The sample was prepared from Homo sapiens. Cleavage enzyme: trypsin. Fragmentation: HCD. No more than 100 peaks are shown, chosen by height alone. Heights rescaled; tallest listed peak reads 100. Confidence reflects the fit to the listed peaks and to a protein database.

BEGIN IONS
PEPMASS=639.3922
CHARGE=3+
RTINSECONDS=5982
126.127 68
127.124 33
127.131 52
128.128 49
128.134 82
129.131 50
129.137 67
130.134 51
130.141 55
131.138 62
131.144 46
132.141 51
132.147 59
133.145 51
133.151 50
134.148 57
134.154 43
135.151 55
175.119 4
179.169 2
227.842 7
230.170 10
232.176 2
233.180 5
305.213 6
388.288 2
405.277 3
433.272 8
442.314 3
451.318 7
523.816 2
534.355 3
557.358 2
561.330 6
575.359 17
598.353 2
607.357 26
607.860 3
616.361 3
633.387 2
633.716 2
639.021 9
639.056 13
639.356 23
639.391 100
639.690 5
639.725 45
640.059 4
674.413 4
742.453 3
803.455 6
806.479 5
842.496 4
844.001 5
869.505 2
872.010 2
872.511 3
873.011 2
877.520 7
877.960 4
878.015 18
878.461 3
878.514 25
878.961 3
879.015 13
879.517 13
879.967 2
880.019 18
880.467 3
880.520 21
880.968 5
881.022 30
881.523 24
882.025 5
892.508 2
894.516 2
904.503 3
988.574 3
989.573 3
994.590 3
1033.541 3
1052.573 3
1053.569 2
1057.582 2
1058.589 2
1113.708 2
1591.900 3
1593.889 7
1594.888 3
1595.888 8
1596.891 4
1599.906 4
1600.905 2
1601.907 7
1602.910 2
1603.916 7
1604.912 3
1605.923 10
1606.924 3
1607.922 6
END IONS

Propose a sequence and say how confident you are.
- (tmtpro)-QQLETEK(tmtpro)K(tmtpro) [near certain, 99%]

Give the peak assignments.
126.127: reporter ion | 127.124: reporter ion | 127.131: reporter ion | 128.128: reporter ion | 128.134: reporter ion | 129.131: reporter ion | 129.137: reporter ion | 130.134: reporter ion | 130.141: reporter ion | 131.138: reporter ion | 131.144: reporter ion | 132.141: reporter ion | 132.147: reporter ion | 133.145: reporter ion | 133.151: reporter ion | 134.148: reporter ion | 134.154: reporter ion | 135.151: reporter ion | 305.213: cleaved tag | 405.277: a1 | 433.272: b1 | 442.314: y2++ | 451.318: y1 | 557.358: y4++ | 561.330: b2 | 633.387: precursor-H2O+++ | 633.716: precursor-H2O+++ M+1 | 639.391: precursor+++ | 639.725: precursor+++ M+1 | 640.059: precursor+++ M+2 | 674.413: b3 | 742.453: y7++ | 803.455: b4 | 904.503: b5 | 1033.541: b6 | 1113.708: y4